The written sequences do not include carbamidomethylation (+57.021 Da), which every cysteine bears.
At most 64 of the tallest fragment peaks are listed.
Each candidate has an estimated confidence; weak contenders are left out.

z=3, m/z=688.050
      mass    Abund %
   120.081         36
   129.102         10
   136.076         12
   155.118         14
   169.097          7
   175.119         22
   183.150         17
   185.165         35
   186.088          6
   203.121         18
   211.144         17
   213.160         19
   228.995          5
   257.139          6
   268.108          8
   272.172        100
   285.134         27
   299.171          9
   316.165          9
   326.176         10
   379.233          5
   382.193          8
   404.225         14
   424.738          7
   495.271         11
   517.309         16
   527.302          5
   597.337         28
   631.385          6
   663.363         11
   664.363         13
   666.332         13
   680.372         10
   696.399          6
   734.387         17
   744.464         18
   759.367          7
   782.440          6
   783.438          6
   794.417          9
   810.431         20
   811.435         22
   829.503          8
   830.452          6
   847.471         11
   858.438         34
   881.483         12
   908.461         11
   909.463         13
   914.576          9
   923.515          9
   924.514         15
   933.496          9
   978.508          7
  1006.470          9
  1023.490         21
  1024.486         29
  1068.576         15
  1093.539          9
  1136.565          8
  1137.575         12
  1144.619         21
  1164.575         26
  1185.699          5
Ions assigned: [(175.119, "y1"), (272.172, "y2"), (597.337, "y5"), (299.171, "y5²⁺"), (696.399, "y6"), (881.483, "y8"), (759.367, "b7"), (858.438, "b8"), (1068.576, "b10"), (404.225, "y7-NH3²⁺")]
Plausible peptides:
- KMAEELGVPLLGQVPLDPR: 90%
PTMs: none
Formula: C92H156N24O27S
Explained intensity: 26%
Order taken from the database: K1-G7, P9-L10, G12-Q13, P15-D17
Apparently also in the isolation window: FHPLPAFLLDNNYLTQR/3 at m/z 687.03, with b2 285.134, b4 495.271, y4 517.309, b6 663.363, y5 680.372, y6 794.417, b7 810.431, y7 908.461, b8 923.515, y8 1023.490, y9 1136.565

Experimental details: Sample details: organism: Metallosphaera javensis; material: whole cells; treatment: none (host monoculture). Protein cleavage by trypsin. These are HCD spectra acquired on Orbitrap Exploris 480.